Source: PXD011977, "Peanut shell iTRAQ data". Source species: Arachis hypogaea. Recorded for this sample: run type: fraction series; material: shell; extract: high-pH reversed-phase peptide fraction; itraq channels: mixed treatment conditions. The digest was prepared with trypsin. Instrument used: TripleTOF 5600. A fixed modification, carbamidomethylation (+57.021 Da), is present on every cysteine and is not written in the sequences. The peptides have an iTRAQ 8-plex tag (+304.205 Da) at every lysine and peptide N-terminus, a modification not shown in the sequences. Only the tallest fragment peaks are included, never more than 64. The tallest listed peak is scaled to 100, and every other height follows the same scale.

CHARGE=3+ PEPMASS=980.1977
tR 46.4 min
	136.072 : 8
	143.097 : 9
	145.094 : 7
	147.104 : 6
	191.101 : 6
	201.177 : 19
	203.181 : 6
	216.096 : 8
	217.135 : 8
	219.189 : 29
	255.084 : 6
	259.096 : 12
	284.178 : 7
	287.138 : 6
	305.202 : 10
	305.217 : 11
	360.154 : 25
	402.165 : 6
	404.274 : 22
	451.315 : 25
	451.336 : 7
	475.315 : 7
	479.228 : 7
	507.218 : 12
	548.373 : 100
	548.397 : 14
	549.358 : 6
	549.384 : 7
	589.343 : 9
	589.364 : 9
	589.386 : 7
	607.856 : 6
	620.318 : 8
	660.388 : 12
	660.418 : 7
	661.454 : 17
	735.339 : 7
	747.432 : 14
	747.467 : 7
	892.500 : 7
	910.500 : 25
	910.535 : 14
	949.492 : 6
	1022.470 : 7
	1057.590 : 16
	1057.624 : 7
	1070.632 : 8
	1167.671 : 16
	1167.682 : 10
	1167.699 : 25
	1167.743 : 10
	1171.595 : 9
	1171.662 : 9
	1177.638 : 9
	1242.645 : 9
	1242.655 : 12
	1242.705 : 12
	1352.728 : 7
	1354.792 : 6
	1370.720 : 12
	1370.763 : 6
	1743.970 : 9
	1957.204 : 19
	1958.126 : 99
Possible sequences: {"VANASYFNAQSQADPFDFLPK": "near certain"}
Theoretical neutral mass: 2937.5122 Da
Error: +20.1 ppm
Bond coverage: 14 of 20
Order not shown by the fragments: F7-N8, S11-D14, F16-F18
Assignments:
360.154	int DPF
402.165	int SQAD
404.274	b1
451.315	y1
475.315	b2
548.373	y2
589.364	b3
660.388	b4
661.454	y3
747.432	b5
892.500	b6-H2O
910.500	b6
1070.632	y6
1167.671	y7
1171.595	b8
1242.645	b9
1370.720	b10